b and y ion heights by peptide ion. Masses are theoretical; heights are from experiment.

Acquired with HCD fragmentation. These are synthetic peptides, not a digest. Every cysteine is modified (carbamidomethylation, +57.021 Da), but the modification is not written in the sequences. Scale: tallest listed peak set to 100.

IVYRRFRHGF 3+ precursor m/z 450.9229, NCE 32
166.086[100][y1] 213.160[13][b2] 223.108[35][y2] 344.716[13][b5++] 360.167[26][y3]
410.222[13][y6++] 488.273[22][y7++] 496.301[39][b7++] 569.805[61][y8++] 619.339[57][y9++]
663.336[13][y5]

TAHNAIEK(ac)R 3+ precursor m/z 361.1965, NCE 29
173.092[2][b2] 175.119[20][y1] 212.601[3][b4++] 248.119[6][b5++] 310.151[12][b3]
345.224[37][y2] 424.194[20][b4] 455.249[4][y7++] 474.267[100][y3] 490.767[3][y8++]
495.231[44][b5] 587.351[11][y4] 608.315[2][b6] 658.388[5][y5] 772.431[11][y6]

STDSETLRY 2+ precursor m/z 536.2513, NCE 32
182.081[4][y1] 189.087[32][b2] 304.114[7][b3] 338.182[9][y2] 391.146[3][b4]
451.266[9][y3] 552.314[38][y4] 681.357[25][y5] 768.389[61][y6] 883.416[100][y7]
890.421[2][b8] 984.463[4][y8]

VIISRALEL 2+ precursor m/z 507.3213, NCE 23
132.102[7][y1] 213.160[38][b2] 261.145[5][y2] 326.244[3][b3] 401.245[6][y7++]
441.774[6][b8++] 457.787[3][y8++] 569.377[2][b5] 601.367[2][y5] 640.414[2][b6]
688.399[20][y6] 753.498[17][b7] 801.483[100][y7] 882.541[14][b8] 914.567[6][y8]

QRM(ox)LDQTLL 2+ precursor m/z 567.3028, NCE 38
132.102[19][y1] 245.186[27][y2] 285.167[9][b2] 330.660[21][b5++] 394.690[9][b6++]
432.202[12][b3] 445.213[8][b7++] 545.286[23][b4] 660.313[100][b5] 788.372[45][b6]
889.420[46][b7]